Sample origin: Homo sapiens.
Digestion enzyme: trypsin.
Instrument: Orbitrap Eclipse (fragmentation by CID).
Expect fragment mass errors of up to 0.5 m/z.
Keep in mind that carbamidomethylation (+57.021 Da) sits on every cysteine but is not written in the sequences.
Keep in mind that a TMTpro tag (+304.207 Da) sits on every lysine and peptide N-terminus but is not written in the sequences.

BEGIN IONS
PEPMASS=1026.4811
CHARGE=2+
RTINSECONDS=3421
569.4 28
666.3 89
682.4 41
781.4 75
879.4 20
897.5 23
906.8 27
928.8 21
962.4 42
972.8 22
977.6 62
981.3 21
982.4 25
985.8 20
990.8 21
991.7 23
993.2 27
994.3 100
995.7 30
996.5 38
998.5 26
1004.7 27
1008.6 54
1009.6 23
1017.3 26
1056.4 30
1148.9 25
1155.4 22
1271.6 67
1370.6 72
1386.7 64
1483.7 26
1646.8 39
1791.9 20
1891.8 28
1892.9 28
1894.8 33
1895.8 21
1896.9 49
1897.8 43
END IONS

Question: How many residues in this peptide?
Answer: 14 residues long.

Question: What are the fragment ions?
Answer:
ion	m/z
y5	666.3
y6	781.4
y8	1056.4
y9	1155.4
y11	1370.6
y12	1483.7
y13	1646.8
b2	569.4
b3	682.4
b5	897.5
b6	996.5
b8	1271.6
b9	1386.7
y7-NH3 or b5-H2O	879.4
precursor-H2O²⁺	1017.3

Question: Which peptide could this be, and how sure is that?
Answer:
- TYISQVCDDTMVCR	0.99